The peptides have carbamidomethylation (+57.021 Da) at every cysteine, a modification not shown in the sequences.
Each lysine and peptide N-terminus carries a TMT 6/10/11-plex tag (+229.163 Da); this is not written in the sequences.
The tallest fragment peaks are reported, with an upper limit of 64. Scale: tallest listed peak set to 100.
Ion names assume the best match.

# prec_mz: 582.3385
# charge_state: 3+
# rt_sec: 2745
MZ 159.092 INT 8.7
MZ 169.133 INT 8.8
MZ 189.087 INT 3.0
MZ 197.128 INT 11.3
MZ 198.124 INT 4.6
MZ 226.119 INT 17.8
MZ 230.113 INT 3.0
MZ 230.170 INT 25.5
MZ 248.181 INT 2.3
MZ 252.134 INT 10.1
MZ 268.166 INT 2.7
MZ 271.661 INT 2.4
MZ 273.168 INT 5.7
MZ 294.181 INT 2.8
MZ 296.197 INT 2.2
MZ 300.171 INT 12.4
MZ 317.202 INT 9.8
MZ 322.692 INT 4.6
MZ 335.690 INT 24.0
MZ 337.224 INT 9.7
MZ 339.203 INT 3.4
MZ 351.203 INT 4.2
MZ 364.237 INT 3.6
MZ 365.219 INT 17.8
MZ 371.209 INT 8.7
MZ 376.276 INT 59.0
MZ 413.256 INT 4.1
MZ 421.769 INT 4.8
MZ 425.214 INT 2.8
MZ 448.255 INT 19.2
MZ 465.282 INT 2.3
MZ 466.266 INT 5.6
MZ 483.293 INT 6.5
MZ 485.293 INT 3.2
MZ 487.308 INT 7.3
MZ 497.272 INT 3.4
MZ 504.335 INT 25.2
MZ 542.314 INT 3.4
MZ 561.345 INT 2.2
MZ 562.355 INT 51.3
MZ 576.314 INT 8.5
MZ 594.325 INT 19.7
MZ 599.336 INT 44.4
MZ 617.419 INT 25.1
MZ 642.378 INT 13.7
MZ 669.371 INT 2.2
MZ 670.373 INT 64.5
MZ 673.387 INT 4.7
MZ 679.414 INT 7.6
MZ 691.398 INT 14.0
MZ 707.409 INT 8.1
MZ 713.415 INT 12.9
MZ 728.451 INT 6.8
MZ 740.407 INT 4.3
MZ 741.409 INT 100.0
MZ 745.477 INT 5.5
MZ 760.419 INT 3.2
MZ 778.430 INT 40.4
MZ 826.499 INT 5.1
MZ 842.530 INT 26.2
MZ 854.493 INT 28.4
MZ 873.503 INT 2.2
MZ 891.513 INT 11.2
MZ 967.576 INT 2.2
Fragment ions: b7 (741.409); b6 (670.373); y1 (376.276); y2 (562.355); b5 (599.336); y4 (778.430); b8 (854.493); intact tag (230.170); int PAG (226.119); y3 (691.398); a6 (642.378); a7 (713.415); y5 (891.513); b1 (317.202); imm W (159.092); y2-NH3++ (273.168); a8 (826.499); y3-H2O (673.387); b4 (542.314); b3 (485.293); y4-H2O (760.419); int PAGGAA (425.214); b9 (967.576); y5-H2O (873.503)
Proposed sequence: SPAGGAALLSEWK
How sure: secure
Elemental formula: C74[13C]8H131N17[15N]2O22
Error: +0.7 ppm
Explained intensity: 61%
Protein match: Sphingomyelin phosphodiesterase 3 (Smpd3, O35049)
Taxon: Rattus norvegicus
Observed mass: 1743.994 Da
Order not shown by the fragments: P2-A3

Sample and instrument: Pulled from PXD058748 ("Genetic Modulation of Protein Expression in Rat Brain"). The sample under study is from Rattus norvegicus. Sample details: material: whole brain. The protease used was trypsin. The measurements used Orbitrap Fusion as the mass spectrometer and HCD for fragmentation.